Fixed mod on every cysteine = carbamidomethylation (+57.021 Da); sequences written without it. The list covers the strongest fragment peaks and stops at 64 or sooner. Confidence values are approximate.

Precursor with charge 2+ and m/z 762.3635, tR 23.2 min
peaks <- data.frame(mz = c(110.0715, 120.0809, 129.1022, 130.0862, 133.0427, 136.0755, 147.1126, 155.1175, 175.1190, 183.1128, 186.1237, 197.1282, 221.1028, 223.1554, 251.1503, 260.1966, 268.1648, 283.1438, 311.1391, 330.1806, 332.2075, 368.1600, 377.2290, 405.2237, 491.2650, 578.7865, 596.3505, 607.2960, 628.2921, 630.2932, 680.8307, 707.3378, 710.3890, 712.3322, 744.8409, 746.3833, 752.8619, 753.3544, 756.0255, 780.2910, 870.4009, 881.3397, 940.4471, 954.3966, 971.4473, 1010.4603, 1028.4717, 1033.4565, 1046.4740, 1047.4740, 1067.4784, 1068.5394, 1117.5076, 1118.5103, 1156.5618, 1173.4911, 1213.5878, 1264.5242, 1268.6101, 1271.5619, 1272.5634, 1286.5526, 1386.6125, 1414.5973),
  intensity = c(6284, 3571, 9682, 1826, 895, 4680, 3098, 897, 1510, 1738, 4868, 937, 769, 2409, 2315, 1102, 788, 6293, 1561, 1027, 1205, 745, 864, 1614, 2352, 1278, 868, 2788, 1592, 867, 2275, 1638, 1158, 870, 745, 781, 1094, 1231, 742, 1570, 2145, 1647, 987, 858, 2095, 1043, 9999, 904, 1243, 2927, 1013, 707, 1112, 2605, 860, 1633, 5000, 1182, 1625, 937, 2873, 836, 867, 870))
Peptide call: YFGKGTYTDCAIK
Match confidence: secure, 99%
PTMs: only the fixed ones; Elemental formula: C69H102N16O21S; Theoretical neutral mass: 1522.7126 Da; Matched intensity: 57%; Bonds covered: 10 of 12; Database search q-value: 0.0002; Source protein: Collagen alpha-1(VI) chain (COL6A1, P12109); Protein's organism: Homo sapiens; Measured neutral mass: 1522.712 Da; Order not shown by the fragments: T8-D9, C10-A11
Peak labels: F immonium (120.0809), y(1)-H2O+ (129.1022), y(1)-NH3+ (130.0862), C(cam) immonium (133.0427), Y immonium (136.0755), y(1)+ (147.1126), internal GK (186.1237), y(2)+ (260.1966), a(2)+ (283.1438), b(2)+ (311.1391), b(3)+ (368.1600), y(4)+ (491.2650), y(10)++ (578.7865), y(11)++ (607.2960), y(12)++ (680.8307), y(6)+ (707.3378), parent-H2O++ (753.3544), y(7)+ (870.4009), y(8)+ (971.4473), y(9)-H2O+ (1010.4603), y(9)+ (1028.4717), b(9)+ (1033.4565), y(10)+ (1156.5618), y(11)+ (1213.5878), b(11)+ (1264.5242)

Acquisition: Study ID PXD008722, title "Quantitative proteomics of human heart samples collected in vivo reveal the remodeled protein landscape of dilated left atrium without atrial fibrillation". The sample under study is from Homo sapiens. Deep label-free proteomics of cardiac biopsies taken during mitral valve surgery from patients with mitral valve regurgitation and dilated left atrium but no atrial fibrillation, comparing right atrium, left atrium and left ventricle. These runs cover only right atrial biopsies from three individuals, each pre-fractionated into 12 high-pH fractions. The sample: material: right atrium biopsy; clinical group: mitral valve regurgitation; fraction: 7. The proteins had been digested by trypsin. The instrument in this experiment was Q Exactive; ions were fragmented by HCD.